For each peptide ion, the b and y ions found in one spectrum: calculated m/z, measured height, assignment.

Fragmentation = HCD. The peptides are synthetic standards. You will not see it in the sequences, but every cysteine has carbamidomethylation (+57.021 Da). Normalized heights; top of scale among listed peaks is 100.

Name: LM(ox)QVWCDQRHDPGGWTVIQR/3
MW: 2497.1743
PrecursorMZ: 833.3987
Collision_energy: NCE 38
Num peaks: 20
175.119 16 y1
261.127 18 b2
303.178 3 y2
389.185 15 b3
416.262 2 y3
488.254 2 b4
507.280 2 y9^2+
616.378 5 y5
711.373 1 y12^2+
775.403 22 y13^2+
802.457 2 y6
859.478 4 y7
912.932 6 y15^2+
916.500 7 y8
1005.971 18 y16^2+
1013.553 100 y9
1055.505 10 y17^2+
1119.535 6 y18^2+
1128.580 2 y10
1265.639 4 y11

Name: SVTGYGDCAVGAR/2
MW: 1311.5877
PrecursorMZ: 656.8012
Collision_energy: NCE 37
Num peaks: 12
175.119 49 y1
187.108 63 b2
288.155 9 b3
303.178 36 y3
402.246 19 y4
473.283 17 y5
633.314 78 y6
748.341 28 y7
805.362 100 y8
968.425 37 y9
1025.447 38 y10
1126.495 45 y11

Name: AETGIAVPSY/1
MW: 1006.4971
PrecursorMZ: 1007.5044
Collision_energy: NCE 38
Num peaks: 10
182.081 13 y1
201.087 74 b2
269.113 56 y2
302.135 36 b3
359.156 69 b4
366.166 100 y3
465.234 9 y4
472.240 44 b5
543.277 22 b6
642.346 2 b7

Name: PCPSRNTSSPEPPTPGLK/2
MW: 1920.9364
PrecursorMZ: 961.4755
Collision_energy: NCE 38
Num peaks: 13
147.113 17 y1
258.091 23 b2
260.197 17 y2
317.218 15 y3
414.271 100 y4
607.267 8 b11^2+
612.372 4 y6
655.793 5 b12^2+
709.424 39 y7
900.399 4 b8
987.431 10 b9
1213.527 55 b11
1508.680 5 b14

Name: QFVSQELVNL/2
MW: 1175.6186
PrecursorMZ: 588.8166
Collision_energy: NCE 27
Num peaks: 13
132.102 16 y1
246.145 100 y2
276.134 6 b2
345.213 14 y3
375.203 10 b3
458.297 2 y4
462.235 5 b4
590.293 8 b5
719.336 63 b6
832.420 74 b7
901.499 1 y8
931.488 27 b8
1045.531 4 b9

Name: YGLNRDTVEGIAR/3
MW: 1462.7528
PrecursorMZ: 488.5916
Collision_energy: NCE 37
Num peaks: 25
175.119 39 y1
180.124 1 y3^2+
221.092 13 b2
246.156 17 y2
302.664 1 b5^2+
334.176 1 b3
359.240 5 y3
360.177 1 b6^2+
410.701 1 b7^2+
416.262 58 y4
448.219 1 b4
508.778 4 y9^2+
545.304 53 y5
565.799 18 y10^2+
604.320 2 b5
622.341 25 y11^2+
644.373 10 y6
650.852 100 y12^2+
719.347 6 b6
745.420 9 y7
820.395 10 b7
860.447 8 y8
919.463 2 b8
1048.506 1 b9
1105.527 1 b10

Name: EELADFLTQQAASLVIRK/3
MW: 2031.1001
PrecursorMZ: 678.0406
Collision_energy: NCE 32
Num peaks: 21
147.113 9 y1
259.092 76 b2
303.214 25 y2
372.177 25 b3
416.298 22 y3
515.366 21 y4
557.341 14 y10^2+
558.241 15 b5
607.864 82 y11^2+
628.450 14 y5
664.406 62 y12^2+
715.482 43 y6
737.941 77 y13^2+
786.520 68 y7
795.454 94 y14^2+
830.973 100 y15^2+
857.557 82 y8
887.515 35 y16^2+
985.615 77 y9
1113.674 42 y10
1214.722 41 y11

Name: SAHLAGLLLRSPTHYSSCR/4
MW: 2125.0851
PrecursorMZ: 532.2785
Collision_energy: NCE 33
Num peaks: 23
159.076 15 b2
175.119 21 y1
296.135 59 b3
405.172 13 y6^2+
409.219 24 b4
422.182 15 y3
480.257 12 b5
509.214 90 y4
537.278 11 b6
549.619 19 y14^3+
573.298 66 y15^3+
610.993 51 y16^3+
650.362 23 b7
656.679 15 y17^3+
659.385 28 b13^2+
672.277 100 y5
682.330 18 y11^2+
738.872 29 y12^2+
795.414 14 y13^2+
823.925 27 y14^2+
859.444 39 y15^2+
915.986 10 y16^2+
1589.822 10 y13

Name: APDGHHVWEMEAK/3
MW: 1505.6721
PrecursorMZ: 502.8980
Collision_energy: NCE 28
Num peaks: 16
147.113 86 y1
169.097 27 b2
218.150 53 y2
308.135 8 b6^2+
478.233 7 y4
515.245 18 y8^2+
580.751 7 b10^2+
583.774 8 y9^2+
607.276 17 y5
612.285 28 y10^2+
615.263 17 b6
669.798 100 y11^2+
718.325 76 y12^2+
793.355 55 y6
892.423 20 y7
1029.482 7 y8

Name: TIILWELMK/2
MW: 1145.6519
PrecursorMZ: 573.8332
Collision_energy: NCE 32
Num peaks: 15
147.113 7 y1
215.139 85 b2
278.153 12 y2
328.223 19 b3
391.237 20 y3
410.225 1 y6^2+
441.307 2 b4
466.767 1 y7^2+
520.280 15 y4
627.386 4 b5
706.359 56 y5
756.429 1 b6
819.443 55 y6
932.527 100 y7
1045.611 2 y8